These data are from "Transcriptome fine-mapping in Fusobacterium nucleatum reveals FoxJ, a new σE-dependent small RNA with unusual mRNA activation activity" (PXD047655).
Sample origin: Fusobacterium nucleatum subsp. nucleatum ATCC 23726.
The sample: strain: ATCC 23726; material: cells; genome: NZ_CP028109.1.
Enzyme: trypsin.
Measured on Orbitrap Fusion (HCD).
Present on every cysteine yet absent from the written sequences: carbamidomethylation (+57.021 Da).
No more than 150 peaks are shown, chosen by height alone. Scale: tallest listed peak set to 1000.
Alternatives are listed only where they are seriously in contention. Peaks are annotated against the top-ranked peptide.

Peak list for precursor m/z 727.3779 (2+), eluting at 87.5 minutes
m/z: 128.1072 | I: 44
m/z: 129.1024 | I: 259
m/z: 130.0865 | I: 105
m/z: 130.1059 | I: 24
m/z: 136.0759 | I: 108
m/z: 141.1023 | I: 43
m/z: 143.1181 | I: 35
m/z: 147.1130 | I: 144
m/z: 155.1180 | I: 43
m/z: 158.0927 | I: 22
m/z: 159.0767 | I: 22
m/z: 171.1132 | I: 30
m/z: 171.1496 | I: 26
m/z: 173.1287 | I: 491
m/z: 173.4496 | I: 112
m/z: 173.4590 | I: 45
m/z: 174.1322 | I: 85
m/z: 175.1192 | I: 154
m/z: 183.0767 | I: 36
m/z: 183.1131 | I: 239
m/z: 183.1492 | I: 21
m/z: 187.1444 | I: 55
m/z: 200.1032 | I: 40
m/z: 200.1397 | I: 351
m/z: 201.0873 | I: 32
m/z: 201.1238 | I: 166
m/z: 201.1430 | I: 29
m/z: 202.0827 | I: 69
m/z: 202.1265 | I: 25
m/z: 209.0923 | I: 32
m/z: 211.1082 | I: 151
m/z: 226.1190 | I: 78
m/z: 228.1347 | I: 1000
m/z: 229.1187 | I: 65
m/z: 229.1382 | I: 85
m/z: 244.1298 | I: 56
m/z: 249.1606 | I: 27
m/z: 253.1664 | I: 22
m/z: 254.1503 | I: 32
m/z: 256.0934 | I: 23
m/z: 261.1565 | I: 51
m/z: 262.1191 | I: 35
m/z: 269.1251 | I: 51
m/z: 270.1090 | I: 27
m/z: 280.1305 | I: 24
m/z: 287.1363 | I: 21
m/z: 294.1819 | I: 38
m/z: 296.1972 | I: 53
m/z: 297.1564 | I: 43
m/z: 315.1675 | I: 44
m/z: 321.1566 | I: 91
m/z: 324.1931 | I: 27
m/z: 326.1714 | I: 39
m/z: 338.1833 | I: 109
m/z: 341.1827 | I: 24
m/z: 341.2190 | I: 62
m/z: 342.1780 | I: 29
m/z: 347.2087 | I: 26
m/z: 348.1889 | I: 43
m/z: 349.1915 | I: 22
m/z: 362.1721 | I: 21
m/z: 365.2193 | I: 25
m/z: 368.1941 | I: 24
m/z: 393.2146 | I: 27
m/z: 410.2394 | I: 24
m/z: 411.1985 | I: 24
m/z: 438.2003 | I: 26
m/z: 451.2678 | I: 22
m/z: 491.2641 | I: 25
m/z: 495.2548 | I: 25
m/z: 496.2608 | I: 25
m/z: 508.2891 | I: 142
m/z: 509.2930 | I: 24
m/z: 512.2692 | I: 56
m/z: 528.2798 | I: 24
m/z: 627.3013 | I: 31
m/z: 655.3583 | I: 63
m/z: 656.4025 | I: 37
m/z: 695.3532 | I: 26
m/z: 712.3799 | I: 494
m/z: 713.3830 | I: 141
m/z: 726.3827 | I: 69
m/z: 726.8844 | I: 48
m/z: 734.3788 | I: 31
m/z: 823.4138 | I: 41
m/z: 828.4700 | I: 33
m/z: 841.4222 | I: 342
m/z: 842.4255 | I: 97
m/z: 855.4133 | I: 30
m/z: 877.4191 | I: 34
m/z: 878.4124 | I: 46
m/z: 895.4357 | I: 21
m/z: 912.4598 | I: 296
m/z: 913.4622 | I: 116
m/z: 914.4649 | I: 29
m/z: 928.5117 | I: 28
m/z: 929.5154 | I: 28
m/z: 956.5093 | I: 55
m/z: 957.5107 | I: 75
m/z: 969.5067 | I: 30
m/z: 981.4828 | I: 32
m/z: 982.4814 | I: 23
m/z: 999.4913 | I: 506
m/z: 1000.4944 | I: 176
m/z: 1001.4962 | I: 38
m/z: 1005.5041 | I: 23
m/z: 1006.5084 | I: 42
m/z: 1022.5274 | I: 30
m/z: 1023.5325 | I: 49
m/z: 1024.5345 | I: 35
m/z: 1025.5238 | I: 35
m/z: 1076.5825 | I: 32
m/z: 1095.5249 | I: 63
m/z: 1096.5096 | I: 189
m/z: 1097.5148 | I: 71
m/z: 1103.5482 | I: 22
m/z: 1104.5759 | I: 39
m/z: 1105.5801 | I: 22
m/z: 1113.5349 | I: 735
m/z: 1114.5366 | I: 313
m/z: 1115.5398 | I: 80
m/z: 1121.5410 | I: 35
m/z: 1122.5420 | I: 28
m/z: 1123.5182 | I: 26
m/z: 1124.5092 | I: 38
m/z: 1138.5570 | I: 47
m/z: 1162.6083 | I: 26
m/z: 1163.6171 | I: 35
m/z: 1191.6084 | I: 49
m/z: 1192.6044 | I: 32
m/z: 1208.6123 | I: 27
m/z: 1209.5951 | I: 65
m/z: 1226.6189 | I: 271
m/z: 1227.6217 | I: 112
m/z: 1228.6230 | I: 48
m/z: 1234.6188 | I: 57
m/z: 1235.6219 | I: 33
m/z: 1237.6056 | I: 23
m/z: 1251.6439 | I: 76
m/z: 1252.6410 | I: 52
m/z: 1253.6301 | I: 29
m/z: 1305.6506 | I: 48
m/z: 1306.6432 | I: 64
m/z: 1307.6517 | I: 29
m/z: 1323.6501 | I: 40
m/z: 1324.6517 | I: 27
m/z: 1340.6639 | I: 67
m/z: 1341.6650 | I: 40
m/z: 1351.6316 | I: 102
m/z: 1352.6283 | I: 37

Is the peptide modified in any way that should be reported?
No modifications to list.

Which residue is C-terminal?
R (arginine).

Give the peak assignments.
imm Y = 136.0759 | int(GI-CO) = 143.1181 | y1-NH3 = 158.0927 | int(SA) = 159.0767 | int(GI) = 171.1132 | y1 = 175.1192 | int(AE-H2O) = 183.0767 | a2 = 200.1397 | int(AE) = 201.0873 | a2 M+1 = 201.1430 | int(NS) = 202.0827 | b2-NH3 = 211.1082 | b2 = 228.1347 | b2 M+1 = 229.1382 | int(GFG) = 262.1191 | int(INS-H2O) = 297.1564 | int(INS) = 315.1675 | y2-NH3 = 321.1566 | b3-NH3 = 324.1931 | y2 = 338.1833 | b3 = 341.2190 | int(NIN) = 342.1780 | y3 = 451.2678 | y4-NH3 = 491.2641 | y4 = 508.2891 | y4 M+1 = 509.2930 | y5 = 655.3583 | y6-NH3 = 695.3532 | y6 = 712.3799 | y6 M+1 = 713.3830 | y7-H2O = 823.4138 | y7 = 841.4222 | y7 M+1 = 842.4255 | y8-NH3 = 895.4357 | y8 = 912.4598 | y8 M+1 = 913.4622 | y8 M+2 = 914.4649 | y9-H2O = 981.4828 | y9-H2O M+1 = 982.4814 | y9 = 999.4913 | y9 M+1 = 1000.4944 | y9 M+2 = 1001.4962 | y10-H2O = 1095.5249 | y10-NH3 = 1096.5096 | y10-NH3 M+1 = 1097.5148 | y10 = 1113.5349 | y10 M+1 = 1114.5366 | y10 M+2 = 1115.5398 | y11-H2O = 1208.6123 | y11-NH3 = 1209.5951 | y11 = 1226.6189 | y11 M+1 = 1227.6217 | y11 M+2 = 1228.6230 | y12 = 1340.6639 | y12 M+1 = 1341.6650

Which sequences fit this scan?
ININSAEGFGIYR
Assignment confidence: 99%
Further peaks fit a co-eluting peptide: SILDLREEFSNK (2+), giving y1 = 147.1130 | b2 = 201.1238 | y2 = 261.1565 | y3 = 348.1889 | y4 = 495.2548 | b8 = 956.5093 | y8 = 1022.5274